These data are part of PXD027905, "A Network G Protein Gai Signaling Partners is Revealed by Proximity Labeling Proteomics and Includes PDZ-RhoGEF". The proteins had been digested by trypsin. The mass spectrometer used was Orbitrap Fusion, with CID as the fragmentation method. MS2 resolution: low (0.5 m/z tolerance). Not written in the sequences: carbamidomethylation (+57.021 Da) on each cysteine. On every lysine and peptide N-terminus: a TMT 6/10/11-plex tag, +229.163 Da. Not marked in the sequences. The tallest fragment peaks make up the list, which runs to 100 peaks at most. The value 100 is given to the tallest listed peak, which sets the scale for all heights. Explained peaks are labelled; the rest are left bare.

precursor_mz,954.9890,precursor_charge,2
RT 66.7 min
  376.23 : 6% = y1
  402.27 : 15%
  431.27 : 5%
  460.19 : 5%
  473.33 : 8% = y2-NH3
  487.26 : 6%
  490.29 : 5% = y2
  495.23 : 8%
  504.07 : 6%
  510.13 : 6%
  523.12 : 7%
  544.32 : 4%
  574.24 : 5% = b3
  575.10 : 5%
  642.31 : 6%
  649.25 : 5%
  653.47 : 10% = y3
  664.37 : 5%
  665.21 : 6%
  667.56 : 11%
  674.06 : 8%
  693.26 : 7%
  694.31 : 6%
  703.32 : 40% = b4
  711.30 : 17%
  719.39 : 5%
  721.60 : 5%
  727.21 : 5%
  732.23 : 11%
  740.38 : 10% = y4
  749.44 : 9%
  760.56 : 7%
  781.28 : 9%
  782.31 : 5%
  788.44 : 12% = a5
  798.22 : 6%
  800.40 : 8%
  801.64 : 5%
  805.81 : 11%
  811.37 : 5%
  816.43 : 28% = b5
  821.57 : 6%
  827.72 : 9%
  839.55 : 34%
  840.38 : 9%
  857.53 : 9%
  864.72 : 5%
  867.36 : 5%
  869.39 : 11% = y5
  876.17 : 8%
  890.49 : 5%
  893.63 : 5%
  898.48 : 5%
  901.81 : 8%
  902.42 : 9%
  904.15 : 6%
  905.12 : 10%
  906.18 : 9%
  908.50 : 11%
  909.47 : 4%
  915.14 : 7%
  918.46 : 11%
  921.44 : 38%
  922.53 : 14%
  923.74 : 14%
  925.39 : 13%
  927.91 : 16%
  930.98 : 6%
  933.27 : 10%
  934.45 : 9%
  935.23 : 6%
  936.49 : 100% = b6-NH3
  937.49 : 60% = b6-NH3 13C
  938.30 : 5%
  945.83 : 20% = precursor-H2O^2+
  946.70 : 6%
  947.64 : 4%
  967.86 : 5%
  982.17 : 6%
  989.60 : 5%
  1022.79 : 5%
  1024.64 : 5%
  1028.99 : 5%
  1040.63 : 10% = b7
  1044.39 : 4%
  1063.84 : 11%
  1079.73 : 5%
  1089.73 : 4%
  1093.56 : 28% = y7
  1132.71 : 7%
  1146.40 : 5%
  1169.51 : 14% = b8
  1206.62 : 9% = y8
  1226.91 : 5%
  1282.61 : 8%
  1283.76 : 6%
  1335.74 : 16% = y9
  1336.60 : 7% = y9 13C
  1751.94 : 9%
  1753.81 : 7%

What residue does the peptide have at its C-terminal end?
It is lysine (K).

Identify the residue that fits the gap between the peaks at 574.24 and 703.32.
It works out to 129.08, which fits glutamate (E) (residue mass 129.04).

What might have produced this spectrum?
TNEEIHSESYNK
Estimated probability: 99%

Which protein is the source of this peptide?
Biorientation of chromosomes in cell division protein 1-like 1 (BOD1L1, Q8NFC6), residues 2724 to 2735.

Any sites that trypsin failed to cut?
Missed cleavages: none.

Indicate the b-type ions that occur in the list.
b3, b4, b5, b7 and b8.

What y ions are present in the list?
y1, y2, y3, y4, y5, y7, y8 and y9.